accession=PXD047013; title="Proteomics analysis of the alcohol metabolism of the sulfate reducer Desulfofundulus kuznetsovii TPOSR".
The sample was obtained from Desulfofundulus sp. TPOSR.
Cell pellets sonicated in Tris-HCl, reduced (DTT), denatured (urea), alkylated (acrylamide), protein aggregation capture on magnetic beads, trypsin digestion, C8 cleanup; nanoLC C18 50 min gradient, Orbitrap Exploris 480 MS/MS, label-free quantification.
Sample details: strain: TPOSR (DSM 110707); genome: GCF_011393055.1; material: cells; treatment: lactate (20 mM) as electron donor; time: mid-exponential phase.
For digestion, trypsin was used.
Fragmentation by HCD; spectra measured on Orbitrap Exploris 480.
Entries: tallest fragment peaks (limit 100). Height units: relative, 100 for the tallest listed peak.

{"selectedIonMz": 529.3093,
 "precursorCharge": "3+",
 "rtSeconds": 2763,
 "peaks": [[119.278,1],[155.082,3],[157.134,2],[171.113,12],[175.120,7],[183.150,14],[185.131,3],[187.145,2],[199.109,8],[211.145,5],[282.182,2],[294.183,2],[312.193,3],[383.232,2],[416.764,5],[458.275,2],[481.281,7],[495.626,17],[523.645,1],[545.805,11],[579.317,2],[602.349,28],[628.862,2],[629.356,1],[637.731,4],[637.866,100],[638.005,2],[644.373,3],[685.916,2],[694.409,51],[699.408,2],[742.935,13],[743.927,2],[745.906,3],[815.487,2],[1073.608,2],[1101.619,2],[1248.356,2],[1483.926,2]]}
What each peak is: 175.120 (y1), 416.764 (y7^2), 481.281 (y8^2), 545.805 (y9^2), 602.349 (y10^2), 637.866 (y11^2), 694.409 (y12^2), 742.935 (y13^2), 495.626 (y13^3), 199.109 (b2), 312.193 (b3), 383.232 (b4), 815.487 (y7-NH3), 628.862 (y11-H2O^2), 629.356 (y11-NH3^2), 294.183 (b3-H2O), 171.113 (a2), 157.134 (internal-IA-CO), 183.150 (internal-PI-CO), 185.131 (internal-IA), 211.145 (internal-PI), 282.182 (internal-PIA)
Peptide: TPIAIEEGLRFAIR
Posterior probability: 0.99
Runners-up: none
Mods: none; Formula: C72H120N20O20; Calculated monoisotopic mass: 1584.8988 Da; Intensity explained: 89%; Cleavages seen: 8 of 13; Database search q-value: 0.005; Precursor neutral mass: 1584.906 Da; Termini: one end was not made by the enzyme; Order not fixed by the main ion series: G8-I13